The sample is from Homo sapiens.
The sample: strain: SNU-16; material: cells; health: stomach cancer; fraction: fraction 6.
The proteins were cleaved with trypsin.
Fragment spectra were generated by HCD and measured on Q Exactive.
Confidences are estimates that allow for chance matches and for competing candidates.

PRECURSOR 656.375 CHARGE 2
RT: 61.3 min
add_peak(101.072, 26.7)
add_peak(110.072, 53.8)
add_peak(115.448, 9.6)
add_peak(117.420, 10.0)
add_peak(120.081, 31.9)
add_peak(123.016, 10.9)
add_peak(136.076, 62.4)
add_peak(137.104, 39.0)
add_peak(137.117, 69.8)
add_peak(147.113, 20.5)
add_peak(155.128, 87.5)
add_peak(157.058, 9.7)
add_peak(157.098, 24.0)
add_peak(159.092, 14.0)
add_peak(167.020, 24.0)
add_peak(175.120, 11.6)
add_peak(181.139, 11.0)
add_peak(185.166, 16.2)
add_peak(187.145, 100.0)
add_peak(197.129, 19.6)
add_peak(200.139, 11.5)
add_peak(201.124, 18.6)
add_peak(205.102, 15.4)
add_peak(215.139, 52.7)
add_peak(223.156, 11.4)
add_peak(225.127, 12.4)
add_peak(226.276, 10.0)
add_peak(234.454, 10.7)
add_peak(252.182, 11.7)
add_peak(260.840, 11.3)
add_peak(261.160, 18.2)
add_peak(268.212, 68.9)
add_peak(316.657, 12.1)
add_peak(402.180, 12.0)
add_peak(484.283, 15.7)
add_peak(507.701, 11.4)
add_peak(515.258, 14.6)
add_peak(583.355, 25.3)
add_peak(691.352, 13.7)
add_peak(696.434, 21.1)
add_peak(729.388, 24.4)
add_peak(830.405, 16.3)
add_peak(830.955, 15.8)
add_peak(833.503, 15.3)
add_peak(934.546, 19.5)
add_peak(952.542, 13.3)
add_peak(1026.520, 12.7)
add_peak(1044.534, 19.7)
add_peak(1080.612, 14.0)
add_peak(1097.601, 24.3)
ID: TLYTHIVTDIK[+8.0142]
ID confidence: 99%
PTMs: a heavy SILAC label on K11
Molecular formula: C54[13C]6H98N12[15N]2O18
Calculated mass: 1310.7326 Da
Matched intensity: 60%
Bonds covered: 8 of 10
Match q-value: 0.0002
Taxon: Homo sapiens
Precursor neutral mass: 1310.735 Da
Peak identities: a2 187.145, y1 155.128, y1-H2O 137.117, y2 268.212, Y immonium 136.076, H immonium 110.072, b2 215.139, y5 583.355, b6 729.388, y9 1097.601, y6 696.434, b9 1044.534, b2-H2O 197.129, y8 934.546, internal VT 201.124, y4 484.283, y7 833.503, b9-H2O 1026.520, internal YTH 402.180